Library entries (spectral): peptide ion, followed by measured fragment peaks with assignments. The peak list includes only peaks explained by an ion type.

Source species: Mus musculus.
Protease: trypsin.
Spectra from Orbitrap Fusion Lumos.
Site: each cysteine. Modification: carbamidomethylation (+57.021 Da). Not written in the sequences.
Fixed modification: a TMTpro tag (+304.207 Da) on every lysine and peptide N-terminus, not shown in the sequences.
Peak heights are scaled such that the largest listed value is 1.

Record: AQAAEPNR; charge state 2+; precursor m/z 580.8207
* 112.09 = 0.111 imm R-NH3
* 157.11 = 0.050 y1-H2O
* 158.09 = 0.207 y1-NH3
* 175.12 = 0.665 y1
* 271.14 = 0.079 internal-QAA
* 272.13 = 0.218 y2-NH3
* 289.16 = 0.042 y2
* 305.21 = 0.128 tag ion
* 348.26 = 0.091 a1
* 368.20 = 0.060 y3-H2O
* 369.19 = 0.517 y3-NH3
* 376.25 = 0.193 b1
* 386.21 = 1.000 y3
* 504.31 = 0.251 b2
* 515.26 = 0.051 y4
* 547.35 = 0.049 a3
* 575.35 = 0.321 b3
* 586.29 = 0.067 y5
* 618.39 = 0.042 a4
* 646.38 = 0.299 b4
* 657.33 = 0.104 y6
* 747.43 = 0.059 a5
* 775.42 = 0.273 b5
* 785.39 = 0.097 y7
ID confidence: very high

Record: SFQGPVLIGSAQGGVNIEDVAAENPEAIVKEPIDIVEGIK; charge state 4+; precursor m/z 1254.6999
* 200.14 = 0.058 internal-NI-CO
* 214.12 = 0.038 internal-VN
* 227.10 = 0.042 internal-PE
* 228.13 = 0.060 internal-NI
* 254.15 = 0.036 internal-GPV
* 298.14 = 0.105 internal-PEA
* 305.21 = 0.130 tag ion
* 326.17 = 0.048 internal-PID
* 392.25 = 0.133 b1
* 412.18 = 0.042 internal-AENP
* 451.32 = 0.484 y1
* 472.20 = 0.038 internal-NIED
* 539.31 = 0.143 b2
* 562.35 = 0.063 internal-KE
* 564.40 = 0.092 y2
* 621.42 = 0.314 y3
* 639.38 = 0.067 a3
* 661.42 = 0.041 internal-VKE
* 667.37 = 0.463 b3
* 724.39 = 0.466 b4
* 732.46 = 0.058 y4-H2O
* 750.47 = 0.204 y4
* 821.44 = 0.196 b5
* 849.53 = 0.158 y5
* 892.52 = 0.373 a6
* 920.51 = 1.000 b6
* 942.59 = 0.048 internal-PEAIVK
* 962.62 = 0.127 y6
* 1005.60 = 0.096 a7
* 1033.60 = 0.995 b7
* 1077.65 = 0.097 y7
* 1146.68 = 0.632 b8
* 1203.70 = 0.187 b9
* 1287.78 = 0.265 y9
* 1290.73 = 0.088 b10
* 1343.75 = 0.050 b11-H2O
* 1361.77 = 0.102 b11
* 1416.82 = 0.099 y10
* 1489.83 = 0.098 b12
* 1546.86 = 0.084 b13
* 1603.87 = 0.037 b14
* 1702.93 = 0.044 b15
* 1849.12 = 0.149 y11
* 2061.28 = 0.053 y13
* 2358.41 = 0.143 y16
ID confidence: very high

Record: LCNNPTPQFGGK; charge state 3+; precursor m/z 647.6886
* 120.08 = 1.000 imm F
* 305.21 = 0.187 tag ion
* 390.30 = 0.078 a1
* 418.30 = 0.334 b1
* 451.32 = 0.287 y1
* 508.34 = 0.111 y2
* 565.36 = 0.297 y3
* 578.33 = 0.156 b2
* 664.38 = 0.041 a3
* 692.37 = 0.209 b3
* 712.43 = 0.315 y4
* 778.42 = 0.063 a4
* 789.39 = 0.104 b4-NH3
* 806.41 = 0.440 b4
* 823.46 = 0.044 y5-NH3
* 937.54 = 0.230 y6
* 1004.51 = 0.044 b6
ID confidence: very high

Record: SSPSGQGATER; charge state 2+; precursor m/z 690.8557
* 158.09 = 0.162 y1-NH3
* 175.12 = 1.000 y1
* 305.21 = 0.201 tag ion
* 392.25 = 0.531 b1
* 479.28 = 0.500 b2
* 533.27 = 0.158 y5
* 663.36 = 0.160 b4
* 681.85 = 0.297 precursor-H2O++
* 718.35 = 0.203 y7
* 720.38 = 0.204 b5
* 848.44 = 0.261 b6
* 885.41 = 0.174 y9-NH3
* 902.43 = 0.863 y9
* 905.46 = 0.344 b7
* 976.50 = 0.225 b8
* 989.46 = 0.682 y10
ID confidence: very high